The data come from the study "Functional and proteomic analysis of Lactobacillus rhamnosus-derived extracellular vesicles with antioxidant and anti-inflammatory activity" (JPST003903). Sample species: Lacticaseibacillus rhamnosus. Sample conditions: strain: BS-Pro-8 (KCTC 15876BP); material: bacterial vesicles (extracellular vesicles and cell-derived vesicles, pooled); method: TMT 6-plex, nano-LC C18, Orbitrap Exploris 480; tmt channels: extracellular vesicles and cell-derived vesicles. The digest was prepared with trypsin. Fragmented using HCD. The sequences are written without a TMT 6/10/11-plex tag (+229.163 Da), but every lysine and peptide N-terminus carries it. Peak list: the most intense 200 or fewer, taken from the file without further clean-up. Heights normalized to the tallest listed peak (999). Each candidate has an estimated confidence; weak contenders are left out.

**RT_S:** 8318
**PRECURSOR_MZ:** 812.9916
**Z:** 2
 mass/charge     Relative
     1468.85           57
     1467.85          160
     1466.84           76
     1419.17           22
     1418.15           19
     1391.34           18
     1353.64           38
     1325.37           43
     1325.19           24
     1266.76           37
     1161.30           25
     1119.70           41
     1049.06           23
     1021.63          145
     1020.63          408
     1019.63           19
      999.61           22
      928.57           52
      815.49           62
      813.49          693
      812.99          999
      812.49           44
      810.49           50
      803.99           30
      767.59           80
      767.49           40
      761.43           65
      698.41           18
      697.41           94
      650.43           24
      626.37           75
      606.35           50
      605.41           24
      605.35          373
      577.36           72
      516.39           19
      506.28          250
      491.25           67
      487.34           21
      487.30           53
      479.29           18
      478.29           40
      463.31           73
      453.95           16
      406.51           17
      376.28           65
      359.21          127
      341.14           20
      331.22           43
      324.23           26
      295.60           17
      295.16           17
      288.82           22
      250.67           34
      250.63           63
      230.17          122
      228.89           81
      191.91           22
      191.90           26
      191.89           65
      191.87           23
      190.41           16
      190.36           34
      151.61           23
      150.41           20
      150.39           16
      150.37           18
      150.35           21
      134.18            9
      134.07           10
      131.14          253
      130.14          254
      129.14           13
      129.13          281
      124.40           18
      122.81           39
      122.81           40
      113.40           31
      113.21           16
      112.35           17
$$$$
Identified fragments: 376.28 -> y1+; 463.31 -> y2+; 626.37 -> y3+; 697.41 -> y4+; 810.49 -> y5+; 1020.63 -> y7+; 1119.70 -> y8+; 1266.76 -> y9+; 359.21 -> b1+; 506.28 -> b2+; 605.35 -> b3+; 815.49 -> b5+; 928.57 -> b6+; 999.61 -> b7+; 331.22 -> a1+; 478.29 -> a2+; 577.36 -> a3+; 803.99 -> precursor-H2O++; 812.99 -> precursor++; 324.23 -> internal PLL; 230.17 -> cleaved tag; 129.13 -> reporter ion; 129.14 -> reporter ion; 130.14 -> reporter ion; 131.14 -> reporter ion; 479.29 -> a2+ iso1; 606.35 -> b3+ iso1; 698.41 -> y4+ iso1; 813.49 -> precursor++ iso1; 1021.63 -> y7+ iso1
Best match: EFVPLLAYSK, very strong, 99%
Formula: C73[13C]8H127N13[15N]2O19; Calculated monoisotopic mass: 1623.9642 Da; Precursor mass error: +2.8 ppm; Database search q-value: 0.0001; From protein: Phosphopentomutase (deoB, A0AAP8IZX9); Location: 346-355; Organism: Lacticaseibacillus rhamnosus; Order taken from the database: P4-L5